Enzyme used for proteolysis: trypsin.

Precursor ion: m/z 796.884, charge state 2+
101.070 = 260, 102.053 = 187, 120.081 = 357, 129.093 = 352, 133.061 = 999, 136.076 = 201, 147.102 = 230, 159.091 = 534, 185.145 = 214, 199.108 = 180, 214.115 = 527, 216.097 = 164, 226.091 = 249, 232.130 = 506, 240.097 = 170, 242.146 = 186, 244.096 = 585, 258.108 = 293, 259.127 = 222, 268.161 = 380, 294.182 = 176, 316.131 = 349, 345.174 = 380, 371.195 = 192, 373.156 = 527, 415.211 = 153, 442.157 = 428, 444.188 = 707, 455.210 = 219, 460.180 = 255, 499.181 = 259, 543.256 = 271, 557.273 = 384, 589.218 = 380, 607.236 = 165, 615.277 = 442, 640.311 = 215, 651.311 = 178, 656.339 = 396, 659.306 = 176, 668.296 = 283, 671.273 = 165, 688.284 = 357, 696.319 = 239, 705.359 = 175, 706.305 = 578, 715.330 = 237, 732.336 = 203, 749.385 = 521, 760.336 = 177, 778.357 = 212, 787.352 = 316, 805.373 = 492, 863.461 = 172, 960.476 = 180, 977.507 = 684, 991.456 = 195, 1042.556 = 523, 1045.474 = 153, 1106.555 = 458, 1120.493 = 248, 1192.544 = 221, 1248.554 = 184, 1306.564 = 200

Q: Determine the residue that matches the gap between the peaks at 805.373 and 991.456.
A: The peaks are 186.083 apart, matching tryptophan (W) with residue mass 186.079.

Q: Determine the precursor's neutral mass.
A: Multiplying (m/z − 1.00728) by 2 gives a neutral mass of 1591.753 Da.

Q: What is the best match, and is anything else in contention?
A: NEESFVVWEQIVN
Est. probability: 99%
Also possible: none in contention

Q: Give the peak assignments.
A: Q immonium = 101.070 | F immonium = 120.081 | y1 = 133.061 | W immonium = 159.091 | a2 = 216.097 | y2 = 232.130 | b2 = 244.096 | internal EQI = 371.195 | b4-H2O = 442.157 | internal WEQ = 444.188 | internal VWEQ = 543.256 | internal WEQI = 557.273 | b5 = 607.236 | b6 = 706.305 | b7 = 805.373 | b8 = 991.456 | b9 = 1120.493 | b10 = 1248.554

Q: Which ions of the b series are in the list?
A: b2, b5, b6, b7, b8, b9 and b10.

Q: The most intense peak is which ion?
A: m/z 133.061 represents y1, namely the last residue (N), charge 1+.